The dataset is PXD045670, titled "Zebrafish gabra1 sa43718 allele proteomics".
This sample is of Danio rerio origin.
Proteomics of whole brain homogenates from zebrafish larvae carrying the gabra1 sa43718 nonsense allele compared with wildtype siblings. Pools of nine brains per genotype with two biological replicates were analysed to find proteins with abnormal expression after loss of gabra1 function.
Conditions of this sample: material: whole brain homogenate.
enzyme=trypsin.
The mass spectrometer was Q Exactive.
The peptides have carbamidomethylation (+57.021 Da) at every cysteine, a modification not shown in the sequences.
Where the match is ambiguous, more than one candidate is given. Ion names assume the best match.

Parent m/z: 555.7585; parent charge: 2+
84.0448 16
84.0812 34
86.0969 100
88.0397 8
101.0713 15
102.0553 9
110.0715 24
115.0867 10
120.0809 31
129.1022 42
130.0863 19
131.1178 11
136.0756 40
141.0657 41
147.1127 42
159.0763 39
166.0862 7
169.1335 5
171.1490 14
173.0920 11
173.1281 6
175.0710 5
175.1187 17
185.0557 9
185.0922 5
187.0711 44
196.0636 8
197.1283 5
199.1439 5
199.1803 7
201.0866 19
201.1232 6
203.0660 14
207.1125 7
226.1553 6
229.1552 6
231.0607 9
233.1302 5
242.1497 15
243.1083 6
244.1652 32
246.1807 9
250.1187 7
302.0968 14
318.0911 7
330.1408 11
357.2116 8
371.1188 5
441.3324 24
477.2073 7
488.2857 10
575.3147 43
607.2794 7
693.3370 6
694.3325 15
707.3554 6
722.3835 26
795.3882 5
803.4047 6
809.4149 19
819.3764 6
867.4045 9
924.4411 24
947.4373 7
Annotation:
mz,ion
147.1127,y1
246.1807,y2
488.2857,y4
575.3147,y5
722.3835,y6
809.4149,y7
924.4411,y8
187.0711,b2
302.0968,b3
129.1022,y1-H2O
130.0863,y1-NH3
229.1552,y2-NH3
357.2116,y3-NH3
371.1188,b4-H2O
159.0763,a2
318.0911,internal DDS
330.1408,internal SNQ
477.2073,internal FSNQ
84.0448,imm. Q-NH3
84.0812,imm. K-NH3
88.0397,imm. D
101.0713,imm. Q
120.0809,imm. F
Peptide: ADDSFSNQVK - 0.99
PTMs: none
Formula: C46H71N13O19
Calculated mass: 1109.4989 Da
Error: +3.2 ppm
Share of listed intensity explained: 46%
Bond coverage: 7 of 9
From protein: Serpin peptidase inhibitor, clade A (Alpha-1 antiproteinase, antitrypsin), member 10a precursor (serpina10a, A4IG87)
Position in protein: 123-132
Taxon: Danio rerio
Observed mass: 1109.502 Da
Order taken from the database: A1-D2, N7-Q8